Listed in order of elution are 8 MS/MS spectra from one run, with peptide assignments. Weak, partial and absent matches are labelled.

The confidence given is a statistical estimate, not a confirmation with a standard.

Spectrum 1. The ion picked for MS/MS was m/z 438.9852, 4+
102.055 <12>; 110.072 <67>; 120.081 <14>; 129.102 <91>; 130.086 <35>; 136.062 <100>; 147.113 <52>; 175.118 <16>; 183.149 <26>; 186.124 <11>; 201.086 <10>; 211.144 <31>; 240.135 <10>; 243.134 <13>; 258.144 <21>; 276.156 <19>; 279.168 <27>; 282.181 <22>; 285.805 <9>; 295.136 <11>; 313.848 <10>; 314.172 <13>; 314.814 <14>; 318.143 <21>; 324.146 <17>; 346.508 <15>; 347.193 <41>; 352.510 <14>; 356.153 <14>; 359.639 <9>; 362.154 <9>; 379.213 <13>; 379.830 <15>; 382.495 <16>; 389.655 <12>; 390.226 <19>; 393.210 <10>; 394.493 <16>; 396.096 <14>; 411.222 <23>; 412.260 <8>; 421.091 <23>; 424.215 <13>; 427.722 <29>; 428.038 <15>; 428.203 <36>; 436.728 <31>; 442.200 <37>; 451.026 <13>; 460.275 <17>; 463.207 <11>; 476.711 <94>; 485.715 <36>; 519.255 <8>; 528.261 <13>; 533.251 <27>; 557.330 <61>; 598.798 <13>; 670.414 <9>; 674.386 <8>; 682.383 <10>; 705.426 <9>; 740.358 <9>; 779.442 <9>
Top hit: HRS(ph)LTAHSLLPLAEK, low; or HRSLT(ph)AHSLLPLAEK, low
The peaks do not settle the modification site.
Taxon: Homo sapiens
Peak assignments (best match):
y1 147.113
y2 276.156
y3 347.193
y4 460.275
y5 557.330
y5^2+ 279.168
y6 670.414
b7^2+ 442.200
b7^3+ 295.136
b8^2+ 485.715
b8^3+ 324.146
b10^2+ 598.798
y1-H2O 129.102
y1-NH3 130.086
y2-H2O 258.144
b7-H3PO4^2+ 393.210
b8-H3PO4^2+ 436.728
b8-H2O^2+ 476.711
b9-H2O^2+ 533.251
LP-CO internal 183.149
AE internal 201.086
LP internal 211.144
PLA internal 282.181
LAE internal 314.172
PLAE internal 411.222
immonium E 102.055
immonium H 110.072

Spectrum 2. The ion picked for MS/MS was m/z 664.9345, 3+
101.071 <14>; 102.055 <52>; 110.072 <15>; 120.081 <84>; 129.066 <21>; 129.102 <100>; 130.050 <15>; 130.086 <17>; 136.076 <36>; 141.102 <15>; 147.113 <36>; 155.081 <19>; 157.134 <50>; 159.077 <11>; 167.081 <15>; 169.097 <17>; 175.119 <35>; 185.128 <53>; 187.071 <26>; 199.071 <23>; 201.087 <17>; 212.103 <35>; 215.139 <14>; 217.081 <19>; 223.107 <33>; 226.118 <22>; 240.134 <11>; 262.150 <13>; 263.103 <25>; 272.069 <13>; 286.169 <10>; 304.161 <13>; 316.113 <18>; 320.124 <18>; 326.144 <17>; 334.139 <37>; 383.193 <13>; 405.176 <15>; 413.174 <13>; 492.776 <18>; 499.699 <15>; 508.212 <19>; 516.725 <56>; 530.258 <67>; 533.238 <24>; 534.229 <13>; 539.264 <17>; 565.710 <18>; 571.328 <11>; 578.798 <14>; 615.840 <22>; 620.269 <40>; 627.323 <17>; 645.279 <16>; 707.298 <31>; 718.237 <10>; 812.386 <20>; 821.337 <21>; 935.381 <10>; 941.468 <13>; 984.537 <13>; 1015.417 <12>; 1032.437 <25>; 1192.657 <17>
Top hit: IAFDAESEPNNSSGS(ph)MEK, fairly high; or IAFDAESEPNNSS(ph)GSMEK, very low
The peaks do not settle the modification site.
Modified residues: phosphorylation on S15 | Formula: C78H122N21O36PS | Precursor error: -0.1 ppm | Taxon: Homo sapiens
Peak assignments (best match):
y1 147.113
y5^2+ 316.113
y6 718.237
y10^2+ 565.710
b2 185.128
y1-H2O 129.102
y1-NH3 130.086
y5-H3PO4 533.238
y6-H3PO4 620.269
y7-H3PO4 707.298
y8-H3PO4 821.337
y9-H3PO4 935.381
y10-H3PO4 1032.437
y10-H3PO4^2+ 516.725
a2 157.134
PNN internal 326.144
AFD internal 334.139
AFDA internal 405.176
PNNS internal 413.174
immonium E 102.055
immonium F 120.081

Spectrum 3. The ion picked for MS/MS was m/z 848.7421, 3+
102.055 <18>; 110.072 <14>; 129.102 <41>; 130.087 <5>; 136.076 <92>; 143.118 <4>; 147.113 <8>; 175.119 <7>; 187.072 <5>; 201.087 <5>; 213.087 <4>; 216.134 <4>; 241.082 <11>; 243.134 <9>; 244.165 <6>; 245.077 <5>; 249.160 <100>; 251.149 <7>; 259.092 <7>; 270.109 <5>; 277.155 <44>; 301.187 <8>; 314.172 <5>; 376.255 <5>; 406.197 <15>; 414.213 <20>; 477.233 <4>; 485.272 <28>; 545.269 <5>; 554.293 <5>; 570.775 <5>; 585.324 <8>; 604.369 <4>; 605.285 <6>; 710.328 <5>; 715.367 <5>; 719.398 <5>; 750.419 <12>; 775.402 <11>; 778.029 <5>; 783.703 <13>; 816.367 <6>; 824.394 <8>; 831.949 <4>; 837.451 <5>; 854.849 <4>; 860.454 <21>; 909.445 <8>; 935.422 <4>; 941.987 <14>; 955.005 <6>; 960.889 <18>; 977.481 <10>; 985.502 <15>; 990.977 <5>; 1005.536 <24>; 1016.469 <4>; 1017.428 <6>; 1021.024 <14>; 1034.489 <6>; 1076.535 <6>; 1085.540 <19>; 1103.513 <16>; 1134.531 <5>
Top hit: YLEASYGLGQGSSKPASPVS(ph)PSGPK, fairly high
Modified residues: phosphorylation on S20 | Formula: C109H171N28O40P | Precursor error: +3.9 ppm | Taxon: Homo sapiens
Peak assignments:
y1 147.113
y2 244.165
y3 301.187
y5 485.272
y9 935.422
y11 1103.513
y17^2+ 824.394
y19^2+ 909.445
y20^2+ 990.977
y21^2+ 1034.489
y23^2+ 1134.531
b2 277.155
b3 406.197
b4 477.233
y1-H2O 129.102
y1-NH3 130.087
y6-H3PO4 554.293
y8-H3PO4 750.419
y9-H3PO4 837.451
y11-H3PO4 1005.536
y17-H3PO4^2+ 775.402
y18-H3PO4^2+ 831.949
y19-H3PO4^2+ 860.454
y20-H3PO4^2+ 941.987
y21-H3PO4^2+ 985.502
y22-H3PO4^2+ 1021.024
y23-H3PO4^2+ 1085.540
a2 249.160
EA internal 201.087
SK internal 216.134
LE internal 243.134
LEA internal 314.172
immonium E 102.055
immonium Y 136.076

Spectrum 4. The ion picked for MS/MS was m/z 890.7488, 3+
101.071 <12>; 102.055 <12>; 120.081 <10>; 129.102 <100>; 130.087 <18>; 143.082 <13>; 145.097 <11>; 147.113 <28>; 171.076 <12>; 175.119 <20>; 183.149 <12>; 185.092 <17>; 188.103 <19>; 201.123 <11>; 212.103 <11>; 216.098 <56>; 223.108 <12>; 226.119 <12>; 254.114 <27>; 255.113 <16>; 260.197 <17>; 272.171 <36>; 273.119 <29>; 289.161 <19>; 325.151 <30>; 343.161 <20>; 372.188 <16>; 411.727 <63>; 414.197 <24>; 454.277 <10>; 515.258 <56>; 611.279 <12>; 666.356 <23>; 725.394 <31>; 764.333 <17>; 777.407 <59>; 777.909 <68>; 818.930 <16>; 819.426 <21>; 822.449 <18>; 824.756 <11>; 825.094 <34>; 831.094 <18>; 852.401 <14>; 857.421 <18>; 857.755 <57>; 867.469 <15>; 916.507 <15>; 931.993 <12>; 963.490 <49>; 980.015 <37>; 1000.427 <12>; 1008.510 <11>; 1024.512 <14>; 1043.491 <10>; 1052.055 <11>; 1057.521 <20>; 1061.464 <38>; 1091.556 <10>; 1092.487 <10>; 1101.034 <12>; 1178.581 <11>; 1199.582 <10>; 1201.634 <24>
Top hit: NTGVSPASRPS(ph)PGT(ph)PTSPSNLTSGLK, low; or NTGVSPAS(ph)RPS(ph)PGTPTSPSNLTSGLK, very low; or NTGVS(ph)PASRPS(ph)PGTPTSPSNLTSGLK, very low; or NTGVSPASRPS(ph)PGTPTS(ph)PSNLTSGLK, very low
The peaks do not settle the modification site.
Peak assignments (best match):
y1 147.113
y2 260.197
y9 916.507
y12 1201.634
b2 216.098
b3 273.119
b4 372.188
y1-H2O 129.102
y1-NH3 130.087
y21-H3PO4^2+ 1057.521
y22-H3PO4^2+ 1101.034
a2 188.103

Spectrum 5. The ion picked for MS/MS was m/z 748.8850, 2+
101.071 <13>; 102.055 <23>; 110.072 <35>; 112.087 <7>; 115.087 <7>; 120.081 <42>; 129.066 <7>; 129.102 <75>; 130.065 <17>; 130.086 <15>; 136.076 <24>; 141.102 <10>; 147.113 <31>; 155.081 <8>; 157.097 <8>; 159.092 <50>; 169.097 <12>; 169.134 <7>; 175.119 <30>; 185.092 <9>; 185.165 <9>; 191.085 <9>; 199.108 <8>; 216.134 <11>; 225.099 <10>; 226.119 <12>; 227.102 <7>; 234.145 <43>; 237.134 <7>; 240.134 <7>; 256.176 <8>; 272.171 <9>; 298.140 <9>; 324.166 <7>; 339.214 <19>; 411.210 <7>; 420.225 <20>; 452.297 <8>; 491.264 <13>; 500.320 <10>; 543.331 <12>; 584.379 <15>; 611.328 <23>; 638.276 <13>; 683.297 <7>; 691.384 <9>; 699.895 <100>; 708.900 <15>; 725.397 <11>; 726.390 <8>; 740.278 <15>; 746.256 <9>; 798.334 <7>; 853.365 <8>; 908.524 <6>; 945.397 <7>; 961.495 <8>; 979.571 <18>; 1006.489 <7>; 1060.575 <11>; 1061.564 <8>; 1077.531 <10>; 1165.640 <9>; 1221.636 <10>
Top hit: RVT(ph)LNTLQAWSK, fairly high
Modified residues: phosphorylation on T3 | Formula: C63H106N19O21P | Precursor error: +0.4 ppm | Taxon: Homo sapiens
Peak assignments:
y1 147.113
y2 234.145
y3 420.225
y4 491.264
y9 1060.575
b2 256.176
b8 1006.489
b9 1077.531
y1-H2O 129.102
y1-NH3 130.086
y2-H2O 216.134
b3-H3PO4 339.214
b4-H3PO4 452.297
b8-H3PO4 908.524
b9-H3PO4 979.571
b10-H3PO4 1165.640
parent-H3PO4^2+ 699.895
immonium Q 101.071
immonium R-NH3 112.087
immonium W 159.092

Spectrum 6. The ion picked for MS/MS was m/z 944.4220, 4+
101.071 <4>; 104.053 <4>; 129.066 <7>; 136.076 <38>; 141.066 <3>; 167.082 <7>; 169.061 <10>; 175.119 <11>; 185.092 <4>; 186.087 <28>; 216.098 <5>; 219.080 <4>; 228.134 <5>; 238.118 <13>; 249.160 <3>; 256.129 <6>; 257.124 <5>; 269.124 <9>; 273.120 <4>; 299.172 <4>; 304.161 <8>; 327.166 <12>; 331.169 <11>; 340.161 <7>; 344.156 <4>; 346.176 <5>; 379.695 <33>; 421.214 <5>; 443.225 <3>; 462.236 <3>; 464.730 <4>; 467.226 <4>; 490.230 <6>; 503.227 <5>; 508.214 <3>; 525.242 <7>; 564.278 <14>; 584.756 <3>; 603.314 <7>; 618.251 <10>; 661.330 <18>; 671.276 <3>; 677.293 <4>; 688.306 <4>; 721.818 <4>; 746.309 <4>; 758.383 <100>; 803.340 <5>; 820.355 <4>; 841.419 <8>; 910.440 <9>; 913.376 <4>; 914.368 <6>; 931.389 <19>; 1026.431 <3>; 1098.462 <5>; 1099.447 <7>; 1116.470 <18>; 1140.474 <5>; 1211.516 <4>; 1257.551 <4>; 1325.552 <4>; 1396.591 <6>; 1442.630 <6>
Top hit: GQPGNAYDGAGQPSAAYLSMSQGAVANANST(ph)PPPYER, high
Modified residues: phosphorylation on T31 | Formula: C157H237N46O59PS | Precursor error: +4.5 ppm | Taxon: Homo sapiens
Peak assignments:
y1 175.119
y2 304.161
y3 467.226
y4 564.278
y5 661.330
y5^2+ 331.169
y6 758.383
y6^2+ 379.695
y8 1026.431
y9 1140.474
y10 1211.516
y11 1325.552
y12 1396.591
b2 186.087
b4 340.161
b6 525.242
b7 688.306
b10 931.389
b12 1116.470
b16 1442.630
y7-H3PO4 841.419
y7-H3PO4^2+ 421.214
y8-H3PO4^2+ 464.730
b2-NH3 169.061
b6-NH3 508.214
b7-NH3 671.276
b10-H2O 913.376
b10-NH3 914.368
b12-H2O 1098.462
b12-NH3 1099.447
GA internal 129.066
PS-H2O internal 167.082
PS internal 185.092
SQ internal 216.098
SM internal 219.080
GAV internal 228.134
PSA-H2O internal 238.118
PSA internal 256.129
AGQ internal 257.124
PGN internal 269.124
SQG internal 273.120
GAVA internal 299.172
PSAA internal 327.166
SQGA internal 344.156
PSAAY internal 490.230
PGNAY internal 503.227
PSAAYL internal 603.314
PGNAYD internal 618.251
immonium Q 101.071
immonium M 104.053
immonium Y 136.076

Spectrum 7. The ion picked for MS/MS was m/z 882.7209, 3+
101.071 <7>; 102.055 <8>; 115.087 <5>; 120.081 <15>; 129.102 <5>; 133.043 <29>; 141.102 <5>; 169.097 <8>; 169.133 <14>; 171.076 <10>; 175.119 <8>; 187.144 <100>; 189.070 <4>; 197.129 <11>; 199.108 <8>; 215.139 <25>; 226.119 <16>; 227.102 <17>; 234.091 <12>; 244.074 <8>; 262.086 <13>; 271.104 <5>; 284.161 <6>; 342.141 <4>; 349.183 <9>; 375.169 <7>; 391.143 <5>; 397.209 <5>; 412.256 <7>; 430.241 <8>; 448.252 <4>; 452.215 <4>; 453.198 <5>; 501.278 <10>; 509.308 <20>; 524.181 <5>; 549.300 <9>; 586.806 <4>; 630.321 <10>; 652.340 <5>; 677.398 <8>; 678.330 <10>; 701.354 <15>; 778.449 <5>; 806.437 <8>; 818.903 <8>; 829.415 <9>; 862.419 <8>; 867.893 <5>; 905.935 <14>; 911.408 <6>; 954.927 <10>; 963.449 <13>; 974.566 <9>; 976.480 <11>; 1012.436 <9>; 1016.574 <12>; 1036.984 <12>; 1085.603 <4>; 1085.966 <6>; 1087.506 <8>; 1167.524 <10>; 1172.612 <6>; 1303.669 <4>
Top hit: TIC(cam)TFDSSGFESMS(ph)PIKETVSSR, fairly high
Modified residues: carbamidomethylation on C3 and phosphorylation on S14 | Formula: C108H173N28O43PS2 | Precursor error: +0.7 ppm | Taxon: Homo sapiens
Peak assignments:
y1 175.119
y3 349.183
y4 448.252
y5 549.300
y7 806.437
y9 1016.574
y15^2+ 867.893
y16^2+ 911.408
y17^2+ 954.927
y18^2+ 1012.436
y19^2+ 1085.966
b2 215.139
b3 375.169
y4-H2O 430.241
y10-H3PO4 1085.603
y12-H3PO4 1303.669
y12-H3PO4^2+ 652.340
y15-H3PO4^2+ 818.903
y16-H3PO4^2+ 862.419
y17-H3PO4^2+ 905.935
y18-H3PO4^2+ 963.449
y19-H3PO4^2+ 1036.984
y20-H3PO4^2+ 1087.506
y21-H3PO4^2+ 1167.524
b2-H2O 197.129
a2 187.144
C(cam)T-CO internal 234.091
C(cam)T-H2O internal 244.074
C(cam)T internal 262.086
C(cam)TFD internal 524.181
immonium E 102.055
immonium F 120.081
immonium C(cam) 133.043

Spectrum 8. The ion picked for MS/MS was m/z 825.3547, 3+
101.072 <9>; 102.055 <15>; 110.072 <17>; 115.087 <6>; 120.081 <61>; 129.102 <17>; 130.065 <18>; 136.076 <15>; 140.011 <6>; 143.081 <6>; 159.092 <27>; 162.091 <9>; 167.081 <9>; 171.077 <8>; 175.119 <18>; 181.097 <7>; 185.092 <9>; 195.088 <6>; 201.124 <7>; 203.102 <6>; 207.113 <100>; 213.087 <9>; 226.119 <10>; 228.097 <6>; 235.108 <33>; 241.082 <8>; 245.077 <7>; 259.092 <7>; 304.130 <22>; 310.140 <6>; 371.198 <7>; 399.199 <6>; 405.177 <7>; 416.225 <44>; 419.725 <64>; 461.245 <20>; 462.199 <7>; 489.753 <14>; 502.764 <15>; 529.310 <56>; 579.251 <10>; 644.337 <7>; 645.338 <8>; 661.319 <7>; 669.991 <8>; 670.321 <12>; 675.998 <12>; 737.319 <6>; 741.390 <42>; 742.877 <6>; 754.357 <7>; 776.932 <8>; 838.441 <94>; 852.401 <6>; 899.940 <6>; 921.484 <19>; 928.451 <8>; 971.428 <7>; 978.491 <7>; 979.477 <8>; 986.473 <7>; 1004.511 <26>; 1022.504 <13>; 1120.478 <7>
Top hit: SFS(ph)TGSDLGHWVTT(ph)PPDIPGSR, low; or SFSTGS(ph)DLGHWVTT(ph)PPDIPGSR, very low; or SFST(ph)GSDLGHWVTT(ph)PPDIPGSR, very low; or SFSTGSDLGHWVT(ph)T(ph)PPDIPGSR, very low
The peaks do not settle the modification site.
Taxon: Homo sapiens
Peak assignments (best match):
y1 175.119
y4 416.225
y5 529.310
y6 644.337
y7 741.390
y7^2+ 371.198
y8 838.441
y8^2+ 419.725
y20^2+ 1120.478
b2 235.108
y4-NH3 399.199
y9-H3PO4 921.484
y9-H3PO4^2+ 461.245
b3-H3PO4 304.130
b4-H3PO4 405.177
b5-H3PO4 462.199
b10-H3PO4 971.428
b11-H3PO4^2+ 579.251
a2 207.113
PD-CO internal 185.092
GH internal 195.088
VT internal 201.124
PD internal 213.087
PPD internal 310.140
immonium H 110.072
immonium F 120.081
immonium W 159.092

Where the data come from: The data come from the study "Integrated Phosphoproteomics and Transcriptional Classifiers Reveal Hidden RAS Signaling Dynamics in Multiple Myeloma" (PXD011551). The sample under study is from Homo sapiens. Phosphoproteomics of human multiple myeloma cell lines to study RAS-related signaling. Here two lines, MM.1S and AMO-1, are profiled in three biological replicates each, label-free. Cells lysed in guanidine HCl, trypsin digested, desalted on C18, phosphopeptides enriched by Fe3+-IMAC; nanoLC 3.5 h gradient on C18, Q Exactive Plus, data-dependent HCD, label-free. Sample conditions: health: multiple myeloma; strain: MM.1S; extract: phosphopeptide enrichment (Fe3+-IMAC). The digesting enzyme was trypsin. Acquired on Q Exactive Plus with HCD.